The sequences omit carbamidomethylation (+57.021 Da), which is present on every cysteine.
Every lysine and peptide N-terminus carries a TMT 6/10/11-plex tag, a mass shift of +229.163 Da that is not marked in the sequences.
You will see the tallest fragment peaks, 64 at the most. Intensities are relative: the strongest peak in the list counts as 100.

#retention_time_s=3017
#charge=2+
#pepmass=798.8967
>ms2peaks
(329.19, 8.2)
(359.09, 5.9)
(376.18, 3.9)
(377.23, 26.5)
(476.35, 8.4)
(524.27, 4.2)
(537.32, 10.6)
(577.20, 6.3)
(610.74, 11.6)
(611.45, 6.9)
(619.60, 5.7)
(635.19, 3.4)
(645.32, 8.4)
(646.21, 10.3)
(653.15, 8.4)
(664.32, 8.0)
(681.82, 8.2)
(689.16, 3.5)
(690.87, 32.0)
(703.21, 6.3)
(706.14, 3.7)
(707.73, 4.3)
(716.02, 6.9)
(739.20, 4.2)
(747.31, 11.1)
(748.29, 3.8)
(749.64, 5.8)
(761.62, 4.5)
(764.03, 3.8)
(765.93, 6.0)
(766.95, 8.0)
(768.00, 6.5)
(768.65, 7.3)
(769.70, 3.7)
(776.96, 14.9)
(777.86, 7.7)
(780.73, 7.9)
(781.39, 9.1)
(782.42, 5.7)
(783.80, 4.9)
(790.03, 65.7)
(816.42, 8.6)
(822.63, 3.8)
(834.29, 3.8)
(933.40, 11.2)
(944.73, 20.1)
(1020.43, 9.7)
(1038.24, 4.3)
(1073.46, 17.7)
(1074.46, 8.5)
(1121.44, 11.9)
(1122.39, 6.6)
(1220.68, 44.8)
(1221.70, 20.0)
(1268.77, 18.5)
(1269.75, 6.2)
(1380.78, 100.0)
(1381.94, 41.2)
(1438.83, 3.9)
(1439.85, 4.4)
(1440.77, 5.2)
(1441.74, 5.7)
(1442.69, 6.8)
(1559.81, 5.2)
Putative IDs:
1. IGSSELQEFCPT [high, 99%]
Modifications: only the fixed ones; Elemental formula: C66[13C]4H110N15[15N]O24S; Calculated monoisotopic mass: 1595.7704 Da; Matched intensity: 52%; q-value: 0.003; Taxon: Homo sapiens; Measured neutral mass: 1595.779 Da; Residues the ladder does not order: I1-L6, P11-T12
Assigned peaks: 359.09 y3-H2O | 377.23 y3 | 524.27 y4 | 635.19 y5-H2O | 653.15 y5 | 781.39 y6 | 782.42 y6 13C | 790.03 parent-H2O++ | 816.42 b6 | 944.73 b7 | 1073.46 b8 | 1074.46 b8 13C | 1220.68 b9 | 1221.70 b9 13C | 1380.78 b10 | 1381.94 b10 13C

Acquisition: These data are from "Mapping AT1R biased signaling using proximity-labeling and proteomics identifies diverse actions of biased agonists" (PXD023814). Sampled organism(s): Homo sapiens. Experimental condition: material: cells (streptavidin-enriched proximity-labeled proteins); genotype: doxycycline-inducible AT1R-APEX overexpression; extract: biotin-streptavidin enrichment; method: TMT multiplexed labeling, Orbitrap. Enzyme: trypsin. Tandem mass spectra were obtained by CID. Low-resolution MS/MS; allow 0.5 m/z on fragment masses.